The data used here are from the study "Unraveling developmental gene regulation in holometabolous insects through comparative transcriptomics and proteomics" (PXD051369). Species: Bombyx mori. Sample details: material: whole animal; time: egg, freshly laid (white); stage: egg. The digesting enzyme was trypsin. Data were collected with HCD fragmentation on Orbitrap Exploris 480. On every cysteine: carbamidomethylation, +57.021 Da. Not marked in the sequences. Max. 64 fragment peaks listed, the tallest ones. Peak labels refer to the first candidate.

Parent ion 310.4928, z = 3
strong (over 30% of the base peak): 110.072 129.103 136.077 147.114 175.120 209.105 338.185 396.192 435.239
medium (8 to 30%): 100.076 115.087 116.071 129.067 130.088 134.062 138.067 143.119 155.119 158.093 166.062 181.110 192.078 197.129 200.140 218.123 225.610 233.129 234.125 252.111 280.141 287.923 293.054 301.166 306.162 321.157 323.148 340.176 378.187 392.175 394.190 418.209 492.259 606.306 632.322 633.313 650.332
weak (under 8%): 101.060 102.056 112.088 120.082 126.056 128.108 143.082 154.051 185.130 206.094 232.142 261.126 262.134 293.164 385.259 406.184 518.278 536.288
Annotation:
175.120	y(1) +R
338.185	y(2) +Y
435.239	y(3) +P
218.123	y(3)++
536.288	y(4) +T
650.332	y(5) +N
143.082	b(2) +AA
280.141	b(3) +H
394.190	b(4) +N
158.093	y(1)-NH3
321.157	y(2)-NH3
418.209	y(3)-NH3
518.278	y(4)-H2O
632.322	y(5)-H2O
262.134	b(3)-H2O
115.087	a(2)
181.110	internal AH-CO
209.105	internal AH
233.129	internal PY-CO
252.111	internal HN
261.126	internal PY
323.148	internal AHN
110.072	Imm-H
112.088	Imm-R-NH3
136.077	Imm-Y
Suggested sequence: AAHNTPYR
Assignment confidence: 99%
Modified residues: none | Molecular formula: C40H60N14O12 | Precursor mass error: +5.4 ppm | Share of listed intensity explained: 58% | Source protein: T-complex protein 1 subunit gamma (101744569, A0A8R1WM51) | Protein positions: 427-434 | Precursor neutral mass: 928.457 Da